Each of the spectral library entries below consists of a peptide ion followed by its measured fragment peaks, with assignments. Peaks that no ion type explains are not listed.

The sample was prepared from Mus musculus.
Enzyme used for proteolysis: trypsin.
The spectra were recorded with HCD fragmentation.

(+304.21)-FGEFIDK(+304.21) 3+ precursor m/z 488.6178
120.081 -> I=76.2 immonium F
187.072 -> I=1.8 internal GE
201.123 -> I=1.4 internal ID-CO
229.119 -> I=3.3 internal ID
283.677 -> I=1.3 y2++
305.214 -> I=6.6 tag ion
424.288 -> I=1.8 a1+
451.320 -> I=35.7 y1+
452.284 -> I=8.1 b1+
509.305 -> I=8.7 b2+
548.337 -> I=2.8 y2-H2O+
566.347 -> I=100.0 y2+
610.352 -> I=10.2 a3+
638.347 -> I=85.6 b3+
679.431 -> I=13.1 y3+
757.421 -> I=18.4 a4+
767.406 -> I=1.6 b4-H2O+
785.416 -> I=80.3 b4+
ID confidence: 99%

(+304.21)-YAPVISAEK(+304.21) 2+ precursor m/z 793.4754
136.076 -> I=7.6 immonium Y
305.214 -> I=31.3 tag ion
440.282 -> I=23.6 a1+
451.320 -> I=61.0 y1+
468.278 -> I=90.9 b1+
511.321 -> I=7.2 a2+
539.316 -> I=100.0 b2+
580.364 -> I=13.4 y2+
651.400 -> I=19.2 y3+
707.441 -> I=9.5 a4+
720.423 -> I=5.6 y4-H2O+
735.437 -> I=42.3 b4+
738.433 -> I=58.6 y4+
784.469 -> I=5.6 parent-H2O++
820.523 -> I=6.2 a5+
848.520 -> I=29.4 b5+
851.515 -> I=30.0 y5+
917.537 -> I=5.9 b6-H2O+
935.554 -> I=13.6 b6+
950.586 -> I=5.7 y6+
988.579 -> I=6.1 b7-H2O+
1006.588 -> I=9.9 b7+
1047.636 -> I=88.0 y7+
1118.673 -> I=45.1 y8+
1135.629 -> I=12.7 b8+
ID confidence: 99%